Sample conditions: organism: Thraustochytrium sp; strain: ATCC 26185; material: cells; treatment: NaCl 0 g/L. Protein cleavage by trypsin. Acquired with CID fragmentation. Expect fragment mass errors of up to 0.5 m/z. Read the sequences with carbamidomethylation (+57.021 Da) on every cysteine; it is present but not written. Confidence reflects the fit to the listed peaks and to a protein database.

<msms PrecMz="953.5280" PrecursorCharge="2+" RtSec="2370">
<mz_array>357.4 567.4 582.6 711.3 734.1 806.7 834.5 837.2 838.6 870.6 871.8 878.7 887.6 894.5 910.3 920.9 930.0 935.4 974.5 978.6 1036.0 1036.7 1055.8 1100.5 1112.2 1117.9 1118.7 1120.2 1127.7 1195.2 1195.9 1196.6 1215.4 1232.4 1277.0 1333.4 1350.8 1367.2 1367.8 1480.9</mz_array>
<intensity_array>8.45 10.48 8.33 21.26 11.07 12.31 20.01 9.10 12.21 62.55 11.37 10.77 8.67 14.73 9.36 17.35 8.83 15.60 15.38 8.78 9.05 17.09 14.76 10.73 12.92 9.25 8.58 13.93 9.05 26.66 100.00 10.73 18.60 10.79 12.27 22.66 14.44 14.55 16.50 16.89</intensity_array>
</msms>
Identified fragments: {"y8": 870.6, "y11": 1195.9, "y13": 1367.8, "y14": 1480.9, "b7": 711.3, "b10": 1036.7, "y13-NH3": 1350.8, "y8 iso1": 871.8}
Peptide: IVNVIGDPIDGRGPLNEK
Confidence: 60%
Precursor neutral mass: 1905.041 Da